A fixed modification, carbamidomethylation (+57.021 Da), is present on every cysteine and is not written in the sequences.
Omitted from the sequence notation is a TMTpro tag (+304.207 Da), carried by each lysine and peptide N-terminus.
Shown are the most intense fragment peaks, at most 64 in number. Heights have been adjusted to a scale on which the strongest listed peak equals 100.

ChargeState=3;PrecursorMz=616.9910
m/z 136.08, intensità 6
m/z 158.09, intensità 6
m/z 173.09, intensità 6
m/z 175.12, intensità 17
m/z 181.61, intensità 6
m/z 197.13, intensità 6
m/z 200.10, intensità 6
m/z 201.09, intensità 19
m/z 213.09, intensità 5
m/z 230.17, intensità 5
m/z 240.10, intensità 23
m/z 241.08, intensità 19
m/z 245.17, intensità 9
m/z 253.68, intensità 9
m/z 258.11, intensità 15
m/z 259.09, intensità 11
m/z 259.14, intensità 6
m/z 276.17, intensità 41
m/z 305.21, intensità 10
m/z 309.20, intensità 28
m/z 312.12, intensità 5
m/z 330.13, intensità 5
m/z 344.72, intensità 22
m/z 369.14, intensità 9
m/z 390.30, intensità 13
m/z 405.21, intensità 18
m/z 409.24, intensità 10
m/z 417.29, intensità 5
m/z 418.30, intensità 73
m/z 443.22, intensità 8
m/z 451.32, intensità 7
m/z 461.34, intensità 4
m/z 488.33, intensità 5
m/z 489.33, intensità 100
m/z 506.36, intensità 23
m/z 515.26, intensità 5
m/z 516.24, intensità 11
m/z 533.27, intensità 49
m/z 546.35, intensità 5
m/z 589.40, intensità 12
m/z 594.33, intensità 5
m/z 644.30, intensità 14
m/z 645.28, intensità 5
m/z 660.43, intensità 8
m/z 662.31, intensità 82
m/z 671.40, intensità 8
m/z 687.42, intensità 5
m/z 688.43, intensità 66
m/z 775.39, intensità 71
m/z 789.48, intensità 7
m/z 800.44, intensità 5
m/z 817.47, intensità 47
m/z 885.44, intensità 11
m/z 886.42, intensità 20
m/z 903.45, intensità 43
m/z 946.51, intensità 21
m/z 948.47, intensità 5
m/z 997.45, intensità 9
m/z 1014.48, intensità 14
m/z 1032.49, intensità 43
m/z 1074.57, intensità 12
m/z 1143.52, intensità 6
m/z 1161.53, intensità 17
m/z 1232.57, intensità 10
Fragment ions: [(175.12, "y1 +R"), (276.17, "y2 +T"), (405.21, "y3 +E"), (533.27, "y4 +Q"), (662.31, "y5 +E"), (775.39, "y6 +L"), (903.45, "y7 +Q"), (1032.49, "y8 +E"), (1161.53, "y9 +E"), (1232.57, "y10 +A"), (418.30, "b1 +L"), (489.33, "b2 +A"), (688.43, "b4 +QA"), (817.47, "b5 +E"), (946.51, "b6 +E"), (1074.57, "b7 +Q"), (158.09, "y1-NH3"), (259.14, "y2-NH3"), (515.26, "y4-H2O"), (516.24, "y4-NH3"), (644.30, "y5-H2O"), (645.28, "y5-NH3"), (885.44, "y7-H2O"), (886.42, "y7-NH3"), (443.22, "y7-H2O^2"), (1014.48, "y8-H2O"), (1143.52, "y9-H2O"), (671.40, "b4-NH3"), (800.44, "b5-NH3"), (390.30, "a1"), (461.34, "a2"), (589.40, "a3"), (660.43, "a4"), (789.48, "a5"), (173.09, "int AE-CO"), (200.10, "int AQ"), (201.09, "int AE"), (240.10, "int EQ-H2O"), (241.08, "int EE-H2O"), (258.11, "int EQ"), (259.09, "int EE"), (312.12, "int AEE-H2O"), (330.13, "int AEE"), (305.21, "tag ion")]
Assignment: LAQAEEQLEQETR
Confidence in the match: confident, 99%
Other contenders: none
Elemental formula: C71[13C]7H130N20[15N]2O29
Precursor error: -2.0 ppm
Intensity explained: 84%
Backbone bonds with an ion: 12 of 12
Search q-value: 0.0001
From protein: Myosin-14 (MYH14, Q7Z406)
Species: Homo sapiens
Observed mass: 1847.951 Da

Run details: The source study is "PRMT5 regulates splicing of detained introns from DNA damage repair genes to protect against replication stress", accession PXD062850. Taxon: Homo sapiens. The study asks why Merkel cell carcinoma cells are sensitive to PRMT5 inhibition. Cells were treated with a PRMT5 inhibitor for 4, 8 or 12 days and profiled by multiplexed TMT proteomics, alongside CRISPR screening and transcriptome analysis of detained intron splicing. Sample conditions: material: Merkel cell carcinoma cells. The proteins underwent trypsin digestion. Acquired on Orbitrap Eclipse with HCD.